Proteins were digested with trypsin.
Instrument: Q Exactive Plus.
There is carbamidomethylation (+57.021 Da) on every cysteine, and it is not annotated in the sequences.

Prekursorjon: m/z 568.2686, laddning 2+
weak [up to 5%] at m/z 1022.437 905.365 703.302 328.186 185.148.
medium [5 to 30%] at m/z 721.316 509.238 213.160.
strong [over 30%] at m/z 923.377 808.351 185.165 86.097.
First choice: LVDSPDCTTK [near certain, 99%]
PTMs: only the fixed ones | Molecular formula: C46H78N12O19S | Theoretical neutral mass: 1134.5227 Da | Precursor error: -0.0 ppm | Matched intensity: 99% | Backbone bonds with an ion: 5 of 9 | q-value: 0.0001
Interpreted peaks:
  509.238 y4
  721.316 y6
  808.351 y7
  923.377 y8
  1022.437 y9
  213.160 b2
  328.186 b3
  703.302 y6-H2O
  905.365 y8-H2O
  185.165 a2
  86.097 Imm-L/I